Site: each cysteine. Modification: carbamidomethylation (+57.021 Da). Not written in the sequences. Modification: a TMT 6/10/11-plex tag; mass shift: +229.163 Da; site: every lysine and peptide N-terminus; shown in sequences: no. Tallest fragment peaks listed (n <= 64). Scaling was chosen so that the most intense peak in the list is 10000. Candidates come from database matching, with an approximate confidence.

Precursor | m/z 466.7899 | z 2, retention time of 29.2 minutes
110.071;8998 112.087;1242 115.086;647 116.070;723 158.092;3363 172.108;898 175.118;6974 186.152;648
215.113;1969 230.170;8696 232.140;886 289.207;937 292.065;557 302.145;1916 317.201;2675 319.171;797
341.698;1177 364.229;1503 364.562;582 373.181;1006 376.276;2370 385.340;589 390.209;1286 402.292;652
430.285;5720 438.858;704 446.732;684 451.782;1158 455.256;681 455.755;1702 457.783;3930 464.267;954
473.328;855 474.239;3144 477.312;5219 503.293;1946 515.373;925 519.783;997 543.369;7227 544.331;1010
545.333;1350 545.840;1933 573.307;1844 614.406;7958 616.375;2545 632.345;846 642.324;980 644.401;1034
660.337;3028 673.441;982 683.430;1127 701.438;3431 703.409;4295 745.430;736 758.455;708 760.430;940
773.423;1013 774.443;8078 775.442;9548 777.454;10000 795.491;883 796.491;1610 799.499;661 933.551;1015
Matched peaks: 175.12 -> y1, 232.14 -> y2, 319.17 -> y3, 390.21 -> y4, 503.29 -> y5, 616.38 -> y6, 317.20 -> b1, 430.29 -> b2, 543.37 -> b3, 614.41 -> b4, 701.44 -> b5, 758.46 -> b6, 158.09 -> y1-NH3, 215.11 -> y2-NH3, 302.15 -> y3-NH3, 373.18 -> y4-NH3, 683.43 -> b5-H2O, 289.21 -> a1, 402.29 -> a2, 515.37 -> a3, 673.44 -> a5, 457.78 -> prec-H2O(2+), 112.09 -> imm. R-NH3, 230.17 -> intact tag
Leading candidate: SLLASGR
Confidence in the match: firm, 99%
PTMs: only the fixed ones
Error: -0.1 ppm
Share of listed intensity explained: 45%
Protein's organism: Felis catus
Stretches of unproven order: none

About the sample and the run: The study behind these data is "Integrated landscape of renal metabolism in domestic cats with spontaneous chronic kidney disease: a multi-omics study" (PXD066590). The biological source of the sample is Felis catus. Recorded for this sample: material: kidney medulla. Proteolysis: trypsin. Analysis was carried out on Orbitrap Fusion Lumos.